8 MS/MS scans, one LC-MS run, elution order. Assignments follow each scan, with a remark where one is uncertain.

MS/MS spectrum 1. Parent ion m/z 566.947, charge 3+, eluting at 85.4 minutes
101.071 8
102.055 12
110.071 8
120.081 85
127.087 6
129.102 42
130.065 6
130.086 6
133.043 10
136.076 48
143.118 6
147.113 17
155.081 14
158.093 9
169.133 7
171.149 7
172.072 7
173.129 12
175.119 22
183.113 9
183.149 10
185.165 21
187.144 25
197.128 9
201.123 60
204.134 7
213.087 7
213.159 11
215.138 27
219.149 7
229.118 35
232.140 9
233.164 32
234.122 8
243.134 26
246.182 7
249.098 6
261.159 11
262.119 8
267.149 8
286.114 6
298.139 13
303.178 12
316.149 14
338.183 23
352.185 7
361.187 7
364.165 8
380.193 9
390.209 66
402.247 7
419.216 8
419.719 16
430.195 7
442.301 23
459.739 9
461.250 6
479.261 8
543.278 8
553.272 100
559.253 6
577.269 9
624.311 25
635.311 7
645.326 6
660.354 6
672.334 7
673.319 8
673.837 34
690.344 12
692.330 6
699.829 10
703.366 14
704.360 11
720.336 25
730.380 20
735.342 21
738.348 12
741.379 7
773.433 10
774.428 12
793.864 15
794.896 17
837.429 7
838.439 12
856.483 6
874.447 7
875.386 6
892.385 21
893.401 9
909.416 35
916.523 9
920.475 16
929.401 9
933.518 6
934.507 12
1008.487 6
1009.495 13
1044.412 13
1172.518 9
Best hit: IDSINFVGNNAYSAGR picked at isotope +1 [firm]
Fragment assignments: y5 553.272; immonium F 120.081; y4 390.209; a2 201.123; immonium Y 136.076; y9 909.416; b2 229.118; y6 624.311; y7-H2O 720.336; y1 175.119; y9-NH3 892.385; b3 316.149; b3-H2O 298.139; y10 isotope 1009.495; y3 303.178; b6 690.344; y7 738.348; y1-NH3 158.093; y2 232.140; int NF 262.119; b5 543.278; b6-NH3 673.319; int NF-CO 234.122; int NFV 361.187; int GN 172.072; b6-H2O 672.334; int DSIN 430.195; int GNN 286.114; y10 1008.487

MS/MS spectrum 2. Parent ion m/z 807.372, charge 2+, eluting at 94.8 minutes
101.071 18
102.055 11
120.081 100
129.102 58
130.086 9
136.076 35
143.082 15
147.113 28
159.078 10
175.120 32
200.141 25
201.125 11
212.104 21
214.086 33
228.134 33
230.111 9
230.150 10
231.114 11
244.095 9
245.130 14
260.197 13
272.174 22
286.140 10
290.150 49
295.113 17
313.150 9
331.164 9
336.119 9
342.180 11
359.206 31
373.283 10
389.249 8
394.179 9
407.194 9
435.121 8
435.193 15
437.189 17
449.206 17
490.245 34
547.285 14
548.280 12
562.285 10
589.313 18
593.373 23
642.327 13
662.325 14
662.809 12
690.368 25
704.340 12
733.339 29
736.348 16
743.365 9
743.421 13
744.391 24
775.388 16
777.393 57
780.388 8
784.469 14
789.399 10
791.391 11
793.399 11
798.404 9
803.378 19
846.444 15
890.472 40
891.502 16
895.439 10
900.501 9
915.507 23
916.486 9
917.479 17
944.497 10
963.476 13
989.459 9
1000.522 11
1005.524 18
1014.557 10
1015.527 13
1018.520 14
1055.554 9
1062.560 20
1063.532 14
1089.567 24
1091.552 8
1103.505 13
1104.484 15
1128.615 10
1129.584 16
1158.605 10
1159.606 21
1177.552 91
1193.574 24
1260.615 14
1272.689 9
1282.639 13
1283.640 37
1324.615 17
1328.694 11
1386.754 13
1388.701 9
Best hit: AAFM(ox)N(deam)GDLSTVMSPR [good]
Fragment assignments: immonium F 120.081; y11 1177.552; y7 777.393; b3 290.150; y8 890.472; y4 490.245; y1 175.120; y3 359.206; y6 690.368; y2 272.174; y5 589.313; b4 437.189; b2 143.082; y12 2+ 662.809; y3-NH3 342.180; int GDL 286.140; int M(ox)N(deam)GD 435.121

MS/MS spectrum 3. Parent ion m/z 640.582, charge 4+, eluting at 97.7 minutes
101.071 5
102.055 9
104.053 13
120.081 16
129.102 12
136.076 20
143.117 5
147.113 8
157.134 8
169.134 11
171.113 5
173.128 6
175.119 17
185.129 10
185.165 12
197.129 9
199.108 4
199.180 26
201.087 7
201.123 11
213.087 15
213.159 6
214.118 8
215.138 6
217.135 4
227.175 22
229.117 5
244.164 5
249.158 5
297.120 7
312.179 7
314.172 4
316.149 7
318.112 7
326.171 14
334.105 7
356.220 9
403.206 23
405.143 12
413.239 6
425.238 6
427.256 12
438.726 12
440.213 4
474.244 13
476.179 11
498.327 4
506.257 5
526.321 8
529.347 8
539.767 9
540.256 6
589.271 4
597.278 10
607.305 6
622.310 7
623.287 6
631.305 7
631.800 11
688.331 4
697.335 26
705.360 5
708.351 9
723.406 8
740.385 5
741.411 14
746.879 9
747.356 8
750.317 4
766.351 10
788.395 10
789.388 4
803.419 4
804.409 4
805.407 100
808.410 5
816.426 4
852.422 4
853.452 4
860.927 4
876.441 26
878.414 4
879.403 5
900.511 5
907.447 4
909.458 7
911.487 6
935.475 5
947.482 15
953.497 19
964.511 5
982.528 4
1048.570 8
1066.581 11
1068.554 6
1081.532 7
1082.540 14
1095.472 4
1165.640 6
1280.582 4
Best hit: LLEAVGGTPDLVISDMAAPTTGHHR picked at isotope +1 [firm]
Fragment assignments: y7 805.407; y13 2+ 697.335; y8 876.441; a2 199.180; y7 2+ 403.206; b2 227.175; b10 953.497; y1 175.119; y9 947.482; int PD 213.087; b8 741.411; int PDL 326.171; y9 2+ 474.244; immonium M 104.053; int LV-CO 185.165; y8 2+ 438.726; b4 427.256; int SDMA 405.143; b11 1066.581; int IS 201.123; y11 2+ 597.278; y10 2+ 539.767; b3 356.220; immonium E 102.055; y14 2+ 746.879; y6 708.351; b5 526.321; b11-H2O 1048.570; int VGG 214.118; b8-H2O 723.406; int ISD 316.149; int DMA 318.112; y2 312.179; int SDM 334.105; y17 2+ 909.458; int EA 201.087; int LV 213.159; int LEAV 413.239; int PDLV 425.238; y5 607.305; int IS-CO 173.128; b12 1165.640; int AV-CO 143.117; y4 506.257; int DL 229.117; b10-H2O 935.475; int AV 171.113; y15 2+ 803.419; y12 1280.582; a5 498.327; int LEA 314.172; y13-H2O 2+ 688.331; y16-NH3 2+ 852.422; y16 2+ 860.927; int TP 199.108

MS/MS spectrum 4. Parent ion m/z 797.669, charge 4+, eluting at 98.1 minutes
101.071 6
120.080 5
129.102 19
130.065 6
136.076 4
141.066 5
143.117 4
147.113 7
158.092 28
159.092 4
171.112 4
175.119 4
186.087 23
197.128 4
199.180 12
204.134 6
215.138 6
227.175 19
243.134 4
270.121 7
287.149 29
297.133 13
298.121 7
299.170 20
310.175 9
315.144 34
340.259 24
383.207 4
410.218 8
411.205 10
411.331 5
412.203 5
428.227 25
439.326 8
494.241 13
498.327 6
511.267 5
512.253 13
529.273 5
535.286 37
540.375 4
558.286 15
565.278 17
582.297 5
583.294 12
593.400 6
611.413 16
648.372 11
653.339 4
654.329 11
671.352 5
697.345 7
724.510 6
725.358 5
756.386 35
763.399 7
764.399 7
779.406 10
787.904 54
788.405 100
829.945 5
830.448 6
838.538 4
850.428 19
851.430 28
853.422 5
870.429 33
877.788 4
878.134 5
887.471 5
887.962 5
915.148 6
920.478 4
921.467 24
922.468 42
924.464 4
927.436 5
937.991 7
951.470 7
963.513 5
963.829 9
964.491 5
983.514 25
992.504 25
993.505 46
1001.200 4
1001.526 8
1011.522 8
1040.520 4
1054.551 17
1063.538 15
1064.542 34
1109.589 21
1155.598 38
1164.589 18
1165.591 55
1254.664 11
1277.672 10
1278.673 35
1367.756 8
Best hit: NALEQN(deam)GLKPVFTDTYRPGQEQQIALVR picked at isotope +1 [fair]
Fragment assignments: b14-NH3 2+ 756.386; a2 158.092; b2 186.087; y19 2+ 1109.589; b3 299.170; y17 2+ 1011.522; y26 3+ isotope 1001.526; y16 2+ 937.991; y14 2+ isotope 830.448; immonium Q 101.071; y25 3+ 963.513; immonium F 120.080; y14 2+ 829.945; y15 2+ 887.471; y24 3+ 920.478; y26 3+ 1001.200; y1 175.119; y23 3+ 877.788; immonium Y 136.076

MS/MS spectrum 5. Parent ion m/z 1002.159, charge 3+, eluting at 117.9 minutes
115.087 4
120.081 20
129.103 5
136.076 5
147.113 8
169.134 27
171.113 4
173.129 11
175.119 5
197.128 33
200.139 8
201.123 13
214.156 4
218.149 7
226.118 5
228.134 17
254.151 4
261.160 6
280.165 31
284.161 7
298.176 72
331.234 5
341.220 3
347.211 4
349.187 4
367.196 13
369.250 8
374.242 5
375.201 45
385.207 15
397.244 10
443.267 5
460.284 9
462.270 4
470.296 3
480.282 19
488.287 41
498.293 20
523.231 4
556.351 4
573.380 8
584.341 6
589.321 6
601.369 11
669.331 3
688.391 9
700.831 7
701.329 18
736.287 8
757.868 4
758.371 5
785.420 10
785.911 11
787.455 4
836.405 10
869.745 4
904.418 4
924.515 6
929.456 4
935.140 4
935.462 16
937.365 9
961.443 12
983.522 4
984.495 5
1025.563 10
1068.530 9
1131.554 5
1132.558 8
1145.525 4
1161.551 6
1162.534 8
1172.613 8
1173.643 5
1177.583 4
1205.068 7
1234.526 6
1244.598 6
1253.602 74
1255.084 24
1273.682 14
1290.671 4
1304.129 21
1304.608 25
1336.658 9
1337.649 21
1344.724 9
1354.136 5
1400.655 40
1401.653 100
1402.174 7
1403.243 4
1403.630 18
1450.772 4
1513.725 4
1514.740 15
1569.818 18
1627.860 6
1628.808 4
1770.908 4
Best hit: ISPVTPSGESYDSNPQATFTHVVEELAK picked at isotope +1 [firm]
Species: Rhizobium johnstonii
Fragment assignments: y23 2+ 1253.602; b3 298.176; b3-H2O 280.165; y24 2+ 1304.129; immonium F 120.081; b5 498.293; b5-H2O 480.282; y14 1569.818; int SPVT 385.207; y11 1273.682; b2 201.123; a2 173.129; y14 2+ 785.420; b4 397.244; y9 1025.563; y12 1344.724; y6 688.391; y19 2+ 1068.530; y4 460.284; y2-H2O 200.139; y10 1172.613; a4 369.250; y1 147.113; y2 218.149; y26 2+ 1402.174; y22 2+ 1205.068; int SPV 284.161; y5 589.321; y23-H2O 2+ 1244.598; y8 924.515; y21 2+ 1161.551; y1-H2O 129.103; y3 331.234; immonium Y 136.076; y7 787.455; y16 1770.908; a5 470.296

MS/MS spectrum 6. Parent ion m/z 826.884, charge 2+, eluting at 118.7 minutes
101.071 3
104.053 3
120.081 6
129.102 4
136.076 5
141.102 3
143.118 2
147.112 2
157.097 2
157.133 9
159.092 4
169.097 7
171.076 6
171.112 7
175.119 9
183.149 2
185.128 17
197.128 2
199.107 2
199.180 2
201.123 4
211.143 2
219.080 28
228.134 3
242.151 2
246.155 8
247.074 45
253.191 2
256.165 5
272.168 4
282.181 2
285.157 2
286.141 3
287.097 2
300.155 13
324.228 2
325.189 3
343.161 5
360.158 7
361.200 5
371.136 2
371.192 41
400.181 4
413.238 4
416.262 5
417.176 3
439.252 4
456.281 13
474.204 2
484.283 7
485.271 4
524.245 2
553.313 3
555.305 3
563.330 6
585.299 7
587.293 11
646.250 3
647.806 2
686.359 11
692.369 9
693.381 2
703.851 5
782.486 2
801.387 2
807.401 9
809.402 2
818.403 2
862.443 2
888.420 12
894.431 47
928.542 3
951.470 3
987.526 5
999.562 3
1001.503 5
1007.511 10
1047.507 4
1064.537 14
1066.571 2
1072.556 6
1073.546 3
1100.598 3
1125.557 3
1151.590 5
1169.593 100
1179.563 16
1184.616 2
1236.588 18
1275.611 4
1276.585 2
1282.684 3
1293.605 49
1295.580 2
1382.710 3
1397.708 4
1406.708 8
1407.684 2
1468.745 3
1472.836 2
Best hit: DMLGGN(deam)GISDEFGIAR [firm]
Fragment assignments: y13 1293.605; y8 894.431; b2 247.074; a2 219.080; y12 1236.588; int IA 185.128; y11 1179.563; y10 1064.537; y9 1007.511; y7 807.401; int IA-CO 157.133; y1 175.119; y6 692.369; y14 1406.708; y2 246.155; int LG 171.112; b3 360.158; y5 563.330; immonium F 120.081; y4 416.262; y14 2+ 703.851; int LGGN(deam) 343.161; y13-H2O 1275.611; y10-NH3 1047.507; int IS 201.123; immonium M 104.053; int LGG 228.134; int N(deam)GI 286.141; b7 646.250; b4 417.176; int LG-CO 143.118; b5 474.204; y13-NH3 1276.585; int GIA 242.151; int GGN(deam)G 287.097

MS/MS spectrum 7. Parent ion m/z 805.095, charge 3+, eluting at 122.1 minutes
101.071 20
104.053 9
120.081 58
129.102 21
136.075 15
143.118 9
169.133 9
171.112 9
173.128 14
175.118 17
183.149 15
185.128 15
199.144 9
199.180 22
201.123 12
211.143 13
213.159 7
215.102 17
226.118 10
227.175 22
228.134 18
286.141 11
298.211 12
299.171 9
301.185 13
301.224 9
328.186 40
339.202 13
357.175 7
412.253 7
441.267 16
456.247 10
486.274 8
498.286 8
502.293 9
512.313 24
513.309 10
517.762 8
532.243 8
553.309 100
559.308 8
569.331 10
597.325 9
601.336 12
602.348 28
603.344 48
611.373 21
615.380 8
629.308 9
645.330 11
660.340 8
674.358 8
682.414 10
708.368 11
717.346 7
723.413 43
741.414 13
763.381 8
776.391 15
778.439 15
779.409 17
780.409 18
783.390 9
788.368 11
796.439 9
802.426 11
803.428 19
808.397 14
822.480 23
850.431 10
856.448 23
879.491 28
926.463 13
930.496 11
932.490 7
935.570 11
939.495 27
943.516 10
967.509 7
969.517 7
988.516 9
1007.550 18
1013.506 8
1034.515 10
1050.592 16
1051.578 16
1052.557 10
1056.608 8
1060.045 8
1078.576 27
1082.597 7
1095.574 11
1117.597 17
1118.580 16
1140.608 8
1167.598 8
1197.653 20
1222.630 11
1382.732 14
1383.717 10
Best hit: TVPTAIEEAALAEPLVYIN(deam)GGQR [tentative]
Fragment assignments: b11-H2O 1078.576; immonium Q 101.071; y1 175.118; y10 1117.597; immonium Y 136.075; y7 808.397; a2 173.128; b2 201.123; y6 645.330; y10 2+ 559.308; y5 532.243

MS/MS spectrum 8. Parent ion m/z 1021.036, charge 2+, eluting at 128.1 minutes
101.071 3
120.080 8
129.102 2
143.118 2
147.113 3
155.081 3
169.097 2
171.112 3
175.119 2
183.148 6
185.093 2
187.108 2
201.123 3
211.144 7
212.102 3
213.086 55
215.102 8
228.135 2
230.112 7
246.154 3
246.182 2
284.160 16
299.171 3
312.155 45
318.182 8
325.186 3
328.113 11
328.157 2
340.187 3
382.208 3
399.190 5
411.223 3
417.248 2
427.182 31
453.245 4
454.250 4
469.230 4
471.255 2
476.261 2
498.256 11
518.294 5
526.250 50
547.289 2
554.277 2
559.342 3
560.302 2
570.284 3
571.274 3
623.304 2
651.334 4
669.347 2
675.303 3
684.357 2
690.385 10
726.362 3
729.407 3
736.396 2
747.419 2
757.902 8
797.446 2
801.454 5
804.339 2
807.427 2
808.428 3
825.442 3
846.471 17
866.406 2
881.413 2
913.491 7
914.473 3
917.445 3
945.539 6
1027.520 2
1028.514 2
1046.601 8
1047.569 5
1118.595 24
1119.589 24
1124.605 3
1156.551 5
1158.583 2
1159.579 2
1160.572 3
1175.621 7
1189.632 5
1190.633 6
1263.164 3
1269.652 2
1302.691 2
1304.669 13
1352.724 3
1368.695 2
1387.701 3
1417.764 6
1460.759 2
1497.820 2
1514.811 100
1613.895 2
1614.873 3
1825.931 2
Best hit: VDPDVPIEETVGVMAELVK picked at isotope +1 [firm]
Fragment assignments: y14 1514.811; int DP 213.086; b5 526.250; b3 312.155; b4 427.182; y8 846.471; a3 284.160; y12 1304.669; a5 498.256; int DPD 328.113; y6 690.385; y14 2+ 757.902; b2 215.102; y10 1046.601; y11 1175.621; int PI 211.144; y17 2+ 913.491; int PI-CO 183.148; y9 945.539; y13 1417.764; a4 399.190; int PIEE 469.230; int PDVPIE 651.334; y1 147.113; int PIE 340.187; int TV 201.123; y5 559.342; int PIEETV 669.347; y15 1613.895; y1-H2O 129.102; b7 736.396; int DP-CO 185.093; a2 187.108; y2 246.182; b6 623.304; y17 1825.931

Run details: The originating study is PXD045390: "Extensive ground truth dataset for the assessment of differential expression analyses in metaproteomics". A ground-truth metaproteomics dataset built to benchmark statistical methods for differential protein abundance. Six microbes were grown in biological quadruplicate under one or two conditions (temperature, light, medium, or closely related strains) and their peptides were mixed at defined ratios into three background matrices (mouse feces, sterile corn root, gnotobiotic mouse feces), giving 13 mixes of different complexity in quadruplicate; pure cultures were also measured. The sample was digested using trypsin. These are HCD spectra acquired on Orbitrap Exploris 480.